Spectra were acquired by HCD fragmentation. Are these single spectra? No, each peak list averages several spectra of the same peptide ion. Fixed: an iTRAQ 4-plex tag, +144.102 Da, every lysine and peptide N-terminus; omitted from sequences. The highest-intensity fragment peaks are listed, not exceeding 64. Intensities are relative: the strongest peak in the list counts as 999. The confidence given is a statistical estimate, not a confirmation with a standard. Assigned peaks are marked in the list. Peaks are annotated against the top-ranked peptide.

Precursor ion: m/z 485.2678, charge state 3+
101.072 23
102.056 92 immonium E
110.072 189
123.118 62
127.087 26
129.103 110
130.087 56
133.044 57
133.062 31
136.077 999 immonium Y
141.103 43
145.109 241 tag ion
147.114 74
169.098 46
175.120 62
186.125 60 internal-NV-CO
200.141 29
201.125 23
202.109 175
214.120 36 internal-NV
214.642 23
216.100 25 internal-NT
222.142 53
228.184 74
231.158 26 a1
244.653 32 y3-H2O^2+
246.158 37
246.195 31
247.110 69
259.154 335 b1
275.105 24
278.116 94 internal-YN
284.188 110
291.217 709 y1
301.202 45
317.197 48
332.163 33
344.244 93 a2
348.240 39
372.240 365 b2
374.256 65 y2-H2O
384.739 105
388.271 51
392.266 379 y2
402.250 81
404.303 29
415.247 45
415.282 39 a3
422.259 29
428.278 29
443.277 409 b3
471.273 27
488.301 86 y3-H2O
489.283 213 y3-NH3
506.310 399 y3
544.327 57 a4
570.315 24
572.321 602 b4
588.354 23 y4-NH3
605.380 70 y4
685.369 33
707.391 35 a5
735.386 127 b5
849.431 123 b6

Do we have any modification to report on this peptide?
Nope.

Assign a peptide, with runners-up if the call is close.
NIAEYNVNTK (99%)

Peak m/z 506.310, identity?
mz=506.310; ion=y3; description=the last 3 residues (NTK), charge 1+

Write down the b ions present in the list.
b1, b2, b3, b4, b5 and b6.

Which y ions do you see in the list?
y1, y2, y3 and y4.